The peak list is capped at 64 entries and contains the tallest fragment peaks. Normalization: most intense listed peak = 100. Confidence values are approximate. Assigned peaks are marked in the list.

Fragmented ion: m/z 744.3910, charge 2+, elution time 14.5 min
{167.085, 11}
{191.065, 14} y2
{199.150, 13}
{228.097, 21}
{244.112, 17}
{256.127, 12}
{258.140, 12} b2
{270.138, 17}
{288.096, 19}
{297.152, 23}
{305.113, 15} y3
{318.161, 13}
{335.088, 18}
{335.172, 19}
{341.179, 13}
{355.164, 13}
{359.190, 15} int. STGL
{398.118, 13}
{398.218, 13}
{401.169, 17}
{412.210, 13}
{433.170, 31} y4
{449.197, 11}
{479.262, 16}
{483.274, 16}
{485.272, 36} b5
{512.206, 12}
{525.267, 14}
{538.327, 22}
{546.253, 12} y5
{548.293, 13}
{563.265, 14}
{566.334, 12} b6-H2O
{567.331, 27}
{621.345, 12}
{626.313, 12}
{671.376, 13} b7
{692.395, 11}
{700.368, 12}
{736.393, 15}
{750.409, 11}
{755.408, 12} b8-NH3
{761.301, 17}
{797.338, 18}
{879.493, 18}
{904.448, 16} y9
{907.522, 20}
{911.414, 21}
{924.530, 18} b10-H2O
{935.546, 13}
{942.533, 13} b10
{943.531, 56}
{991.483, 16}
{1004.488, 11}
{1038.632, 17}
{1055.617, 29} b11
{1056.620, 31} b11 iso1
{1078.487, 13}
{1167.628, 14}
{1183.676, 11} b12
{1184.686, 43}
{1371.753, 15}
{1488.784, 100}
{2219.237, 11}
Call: EKAGVVSTGLIQNGD
Match confidence: confident
Other possibilities: nothing close
Modified residues: none
Elemental formula: C62H106N18O24
Calculated mass: 1486.7627 Da
Precursor error: +3.2 ppm
Measured neutral mass: 1486.767 Da
Residues the ladder does not order: E1-K2, A3-V5, T8-L10, G14-D15

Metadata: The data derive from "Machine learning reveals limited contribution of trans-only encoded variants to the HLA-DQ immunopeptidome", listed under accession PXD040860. Biological source: Homo sapiens. The sample: run type: fraction series; strain: IHW09052; material: HLA-homozygous B lymphoblastoid cells; medium: RPMI with 15% fetal bovine serum and sodium pyruvate; extract: HLA-DQ-bound peptides (SPVL3 antibody affinity eluate); fraction: RP-HPLC fraction 18. The workflow contained no protease digestion step. Acquisition was done on TripleTOF 5600.